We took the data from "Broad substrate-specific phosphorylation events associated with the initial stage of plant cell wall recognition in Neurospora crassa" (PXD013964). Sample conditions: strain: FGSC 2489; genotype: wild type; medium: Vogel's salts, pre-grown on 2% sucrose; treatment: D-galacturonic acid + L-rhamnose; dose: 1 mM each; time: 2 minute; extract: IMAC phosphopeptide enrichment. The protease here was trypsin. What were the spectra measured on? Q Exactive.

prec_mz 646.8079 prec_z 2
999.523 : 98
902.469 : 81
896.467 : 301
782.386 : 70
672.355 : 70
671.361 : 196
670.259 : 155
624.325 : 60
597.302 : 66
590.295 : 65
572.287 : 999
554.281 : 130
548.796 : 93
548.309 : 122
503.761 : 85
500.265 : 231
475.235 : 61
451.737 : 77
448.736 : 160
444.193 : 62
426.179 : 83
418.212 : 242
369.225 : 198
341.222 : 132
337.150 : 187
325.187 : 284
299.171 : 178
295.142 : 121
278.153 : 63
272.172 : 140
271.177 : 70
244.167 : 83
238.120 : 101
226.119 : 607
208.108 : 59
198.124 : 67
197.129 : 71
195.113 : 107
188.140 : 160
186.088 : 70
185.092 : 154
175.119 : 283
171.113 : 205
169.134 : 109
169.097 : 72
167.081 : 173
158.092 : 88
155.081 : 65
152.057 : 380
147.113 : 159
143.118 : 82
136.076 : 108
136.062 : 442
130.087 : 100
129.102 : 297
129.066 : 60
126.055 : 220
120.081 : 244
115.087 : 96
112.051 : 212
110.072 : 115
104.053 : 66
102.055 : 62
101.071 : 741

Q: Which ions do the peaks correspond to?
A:
  147.113 y1 +K
  278.153 y2 +M
  670.259 y6
  171.113 b2 +IG
  299.171 b3 +Q
  129.102 y1-18
  130.087 y1-17
  418.212 y4-98
  475.235 y5-98
  572.287 y6-98
  671.361 y7-98
  896.467 y9-98
  448.736 y9-98^2
  143.118 a2
  271.177 a3
  325.187 int. PQV
  101.071 imm. Q
  104.053 imm. M

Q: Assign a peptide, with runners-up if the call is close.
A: IGQPQVPGS[+79.9663]AMK (confident)